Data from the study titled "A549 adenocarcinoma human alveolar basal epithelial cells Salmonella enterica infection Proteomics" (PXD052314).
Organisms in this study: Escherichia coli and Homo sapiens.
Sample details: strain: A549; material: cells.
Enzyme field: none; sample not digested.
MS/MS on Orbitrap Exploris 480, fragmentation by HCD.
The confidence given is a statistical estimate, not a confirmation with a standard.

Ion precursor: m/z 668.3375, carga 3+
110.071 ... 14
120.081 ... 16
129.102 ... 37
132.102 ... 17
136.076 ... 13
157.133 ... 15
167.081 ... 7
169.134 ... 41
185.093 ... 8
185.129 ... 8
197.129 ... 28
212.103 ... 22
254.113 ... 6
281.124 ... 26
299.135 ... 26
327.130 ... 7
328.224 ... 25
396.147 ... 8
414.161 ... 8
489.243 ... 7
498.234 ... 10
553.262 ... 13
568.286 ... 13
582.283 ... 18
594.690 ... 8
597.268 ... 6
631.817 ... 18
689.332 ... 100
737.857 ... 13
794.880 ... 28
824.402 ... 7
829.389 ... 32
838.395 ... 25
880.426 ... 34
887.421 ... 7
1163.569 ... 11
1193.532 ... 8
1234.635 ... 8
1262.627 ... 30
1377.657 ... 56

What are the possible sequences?
#1 ALGSHREEPWVDPNSPVL (prob. 0.99)

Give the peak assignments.
* 110.071 = immonium H
* 132.102 = y1
* 157.133 = a2
* 167.081 = int SP-H2O
* 169.134 = int PV-CO
* 185.093 = int SP
* 185.129 = b2
* 197.129 = int PV
* 212.103 = int PN
* 281.124 = int PNS-H2O
* 299.135 = int PNS
* 327.130 = int DPN
* 328.224 = y3
* 414.161 = int DPNS
* 489.243 = b9 2+
* 498.234 = int PWVD
* 582.283 = b10 2+
* 631.817 = b11 2+
* 689.332 = b12 2+
* 737.857 = b13 2+
* 794.880 = b14 2+
* 829.389 = b15-H2O 2+
* 838.395 = b15 2+
* 880.426 = b8
* 1163.569 = b10
* 1234.635 = a11
* 1262.627 = b11
* 1377.657 = b12

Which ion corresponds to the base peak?
It is b12 2+ at m/z 689.332: the first 12 residues (ALGSHREEPWVD), charge 2+.